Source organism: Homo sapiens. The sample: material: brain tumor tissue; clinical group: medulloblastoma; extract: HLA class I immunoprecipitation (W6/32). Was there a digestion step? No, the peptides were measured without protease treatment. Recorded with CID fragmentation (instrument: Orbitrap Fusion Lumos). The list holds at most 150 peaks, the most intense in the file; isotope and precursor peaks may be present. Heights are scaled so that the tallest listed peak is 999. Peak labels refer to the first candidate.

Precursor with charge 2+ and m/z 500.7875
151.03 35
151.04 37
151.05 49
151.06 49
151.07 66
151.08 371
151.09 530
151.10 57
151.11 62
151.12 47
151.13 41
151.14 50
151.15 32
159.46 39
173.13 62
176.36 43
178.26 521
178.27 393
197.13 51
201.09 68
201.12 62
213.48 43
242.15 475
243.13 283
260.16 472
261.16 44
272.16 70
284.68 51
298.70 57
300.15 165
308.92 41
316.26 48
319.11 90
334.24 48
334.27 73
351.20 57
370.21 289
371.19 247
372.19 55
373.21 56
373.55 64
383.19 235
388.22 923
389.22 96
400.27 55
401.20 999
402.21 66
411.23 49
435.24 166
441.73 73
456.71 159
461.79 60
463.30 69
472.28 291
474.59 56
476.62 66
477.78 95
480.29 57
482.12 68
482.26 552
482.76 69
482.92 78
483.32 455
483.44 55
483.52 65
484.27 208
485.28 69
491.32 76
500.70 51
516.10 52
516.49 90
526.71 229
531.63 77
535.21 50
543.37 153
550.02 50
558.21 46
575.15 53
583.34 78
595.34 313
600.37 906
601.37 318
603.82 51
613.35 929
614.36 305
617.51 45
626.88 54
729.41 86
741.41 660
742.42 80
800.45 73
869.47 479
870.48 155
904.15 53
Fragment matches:
- y2 +QL, 260.16
- y3 +Q, 388.22
- y5 +VL, 600.37
- y6 +E, 729.41
- y7 +A, 800.45
- b2 +SL, 201.12
- b3 +A, 272.16
- b4 +E, 401.20
- b6 +VL, 613.35
- b7 +Q, 741.41
- b8 +Q, 869.47
- y2-H2O, 242.15
- y2-NH3, 243.13
- y3-H2O, 370.21
- y3-NH3, 371.19
- y4-NH3, 484.27
- y5-NH3, 583.34
- b4-H2O, 383.19
- b5-H2O, 482.26
- b6-H2O, 595.34
- a2, 173.13
- a4, 373.21
- internal-AE, 201.09
- internal-AEV, 300.15
- y2 iso1, 261.16
- y3-NH3 iso1, 372.19
- y3 iso1, 389.22
- b4 iso1, 402.21
- y4-NH3 iso1, 485.28
- y5 iso1, 601.37
- b6 iso1, 614.36
- b7 iso1, 742.42
- b8 iso1, 870.48
Best hit: SLAEVLQQL
Conf.: 0.99
Calculated monoisotopic mass: 999.5601 Da; Precursor error: +0.4 ppm; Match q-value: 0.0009; Protein: All-trans-retinol 13,14-reductase (RETSAT, Q6NUM9); Protein positions: 241-249; Protein's organism: Homo sapiens; Stretches of unproven order: S1-L2, V5-L6